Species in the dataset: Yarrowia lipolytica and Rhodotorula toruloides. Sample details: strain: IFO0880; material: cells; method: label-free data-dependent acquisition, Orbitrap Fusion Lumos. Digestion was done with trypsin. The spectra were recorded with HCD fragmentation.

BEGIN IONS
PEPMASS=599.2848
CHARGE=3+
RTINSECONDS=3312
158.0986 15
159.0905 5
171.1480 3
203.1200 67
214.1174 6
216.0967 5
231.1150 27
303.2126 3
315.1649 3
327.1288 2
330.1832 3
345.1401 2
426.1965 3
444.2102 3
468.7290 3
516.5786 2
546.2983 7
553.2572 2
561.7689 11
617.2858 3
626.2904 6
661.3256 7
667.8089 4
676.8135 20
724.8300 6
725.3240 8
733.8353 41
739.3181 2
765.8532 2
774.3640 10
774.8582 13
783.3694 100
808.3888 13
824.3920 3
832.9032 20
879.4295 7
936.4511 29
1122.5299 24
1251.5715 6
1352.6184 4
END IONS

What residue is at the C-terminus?
Residue: lysine (K).

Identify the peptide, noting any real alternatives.
MVVNTEWGAFDNERK (secure, 99%)

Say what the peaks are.
303.2126 -> y2 | 546.2983 -> y4 | 661.3256 -> y5 | 808.3888 -> y6 | 879.4295 -> y7 | 936.4511 -> y8 | 468.7290 -> y8^2+ | 1122.5299 -> y9 | 561.7689 -> y9^2+ | 1251.5715 -> y10 | 626.2904 -> y10^2+ | 1352.6184 -> y11 | 676.8135 -> y11^2+ | 733.8353 -> y12^2+ | 783.3694 -> y13^2+ | 832.9032 -> y14^2+ | 231.1150 -> b2 | 330.1832 -> b3 | 553.2572 -> y9-NH3^2+ | 617.2858 -> y10-H2O^2+ | 667.8089 -> y11-H2O^2+ | 724.8300 -> y12-H2O^2+ | 725.3240 -> y12-NH3^2+ | 774.3640 -> y13-H2O^2+ | 774.8582 -> y13-NH3^2+ | 824.3920 -> y14-NH3^2+ | 203.1200 -> a2 | 214.1174 -> internal VN | 216.0967 -> internal NT | 315.1649 -> internal VNT | 327.1288 -> internal NTE-H2O | 345.1401 -> internal NTE | 444.2102 -> internal VNTE | 159.0905 -> Imm-W

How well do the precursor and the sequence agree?
Calc. m/z 599.2859, error -1.9 ppm.

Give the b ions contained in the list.
b2 and b3.

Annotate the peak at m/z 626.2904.
m/z 626.2904, ion y10^2+, the last 10 residues (EWGAFDNERK), charge 2+.